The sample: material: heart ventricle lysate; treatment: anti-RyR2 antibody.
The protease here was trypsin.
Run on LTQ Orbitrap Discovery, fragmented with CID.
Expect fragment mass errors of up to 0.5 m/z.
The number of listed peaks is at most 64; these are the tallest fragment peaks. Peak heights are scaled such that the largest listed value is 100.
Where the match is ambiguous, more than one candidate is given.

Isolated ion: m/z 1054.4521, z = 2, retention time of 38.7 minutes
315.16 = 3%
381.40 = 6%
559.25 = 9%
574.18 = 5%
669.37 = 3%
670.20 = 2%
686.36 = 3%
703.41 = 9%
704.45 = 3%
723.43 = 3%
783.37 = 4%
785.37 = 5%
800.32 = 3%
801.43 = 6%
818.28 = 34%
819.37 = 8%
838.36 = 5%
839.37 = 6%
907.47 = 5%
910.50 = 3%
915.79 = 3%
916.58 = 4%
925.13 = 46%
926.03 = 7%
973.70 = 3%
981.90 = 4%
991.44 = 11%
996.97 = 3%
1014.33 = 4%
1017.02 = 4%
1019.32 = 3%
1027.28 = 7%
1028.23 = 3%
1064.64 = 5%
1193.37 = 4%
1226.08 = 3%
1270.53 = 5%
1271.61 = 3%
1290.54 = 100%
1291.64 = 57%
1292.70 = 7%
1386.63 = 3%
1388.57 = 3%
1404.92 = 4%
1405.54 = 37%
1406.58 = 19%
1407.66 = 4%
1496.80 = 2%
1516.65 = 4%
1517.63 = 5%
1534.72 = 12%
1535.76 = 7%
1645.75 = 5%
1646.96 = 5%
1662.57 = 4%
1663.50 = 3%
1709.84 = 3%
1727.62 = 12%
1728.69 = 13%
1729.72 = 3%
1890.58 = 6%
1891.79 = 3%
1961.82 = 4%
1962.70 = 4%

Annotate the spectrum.
574.18 [b4], 686.36 [b5-NH3], 703.41 [y12 2+ or b5], 723.43 [y6], 800.32 [b6-H2O], 818.28 [b6], 819.37 [b6 iso1], 838.36 [y7], 925.13 [y15 2+], 1027.28 [b8-NH3], 1028.23 [b8-NH3 iso1], 1193.37 [y10], 1270.53 [b10], 1271.61 [b10 iso1], 1290.54 [y11], 1291.64 [y11 iso1], 1388.57 [y12-NH3], 1405.54 [y12], 1406.58 [y12 iso1], 1516.65 [y13-H2O], 1517.63 [y13-NH3], 1534.72 [y13], 1535.76 [y13 iso1], 1645.75 [y14-NH3], 1662.57 [y14], 1663.50 [y14 iso1], 1727.62 [b14], 1728.69 [b14 iso1], 1890.58 [b15], 1961.82 [b16], 1962.70 [b16 iso1]

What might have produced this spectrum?
MQWQEDPEPEDENVYAK - 0.99

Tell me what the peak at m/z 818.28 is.
The ion observed at m/z 818.28 is b6. It represents the first 6 residues (MQWQED), charge 1+.

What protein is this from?
NADH dehydrogenase [ubiquinone] 1 beta subcomplex subunit 11, mitochondrial (Ndufb11, O09111), residues 51 to 67.